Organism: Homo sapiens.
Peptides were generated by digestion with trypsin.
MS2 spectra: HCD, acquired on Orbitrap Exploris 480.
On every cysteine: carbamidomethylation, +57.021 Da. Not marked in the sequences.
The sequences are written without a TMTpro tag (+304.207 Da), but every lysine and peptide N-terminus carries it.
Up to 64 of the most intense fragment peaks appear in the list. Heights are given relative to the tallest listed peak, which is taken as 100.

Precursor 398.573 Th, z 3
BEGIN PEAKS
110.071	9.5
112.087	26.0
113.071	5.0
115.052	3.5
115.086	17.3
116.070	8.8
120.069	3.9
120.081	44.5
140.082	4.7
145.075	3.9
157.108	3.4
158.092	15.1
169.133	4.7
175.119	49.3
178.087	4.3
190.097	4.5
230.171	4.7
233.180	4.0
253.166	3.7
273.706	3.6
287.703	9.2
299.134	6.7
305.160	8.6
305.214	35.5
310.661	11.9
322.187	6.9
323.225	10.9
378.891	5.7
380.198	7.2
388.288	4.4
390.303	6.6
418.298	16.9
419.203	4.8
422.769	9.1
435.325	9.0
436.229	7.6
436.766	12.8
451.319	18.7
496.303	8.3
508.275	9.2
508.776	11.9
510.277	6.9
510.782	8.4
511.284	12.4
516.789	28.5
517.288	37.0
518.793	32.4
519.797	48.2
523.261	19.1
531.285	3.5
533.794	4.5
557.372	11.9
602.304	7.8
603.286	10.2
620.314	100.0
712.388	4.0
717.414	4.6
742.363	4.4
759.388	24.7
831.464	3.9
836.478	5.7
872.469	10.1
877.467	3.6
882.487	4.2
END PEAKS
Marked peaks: 112.087: imm(R-NH3), 120.081: imm(F), 157.108: y1-H2O, 158.092: y1-NH3, 175.119: y1, 287.703: b2(2+), 299.134: internal PSN, 305.160: y2-NH3, 305.214: cleaved tag, 310.661: y5(2+), 322.187: y2, 380.198: y6-NH3(2+), 390.303: a1, 418.298: b1, 419.203: y3-NH3, 436.229: y3, 436.766: b5(2+), 523.261: y4, 557.372: b2-NH3, 602.304: y5-H2O, 603.286: y5-NH3, 620.314: y5, 759.388: y6-NH3
Call: LRPSNFR
Estimated probability: 0.99
PTMs: only the fixed ones
Formula: C47[13C]7H89N15[15N]2O13
Calculated monoisotopic mass: 1192.7001 Da
Matched intensity: 53%
Cleavages seen: 6 of 6
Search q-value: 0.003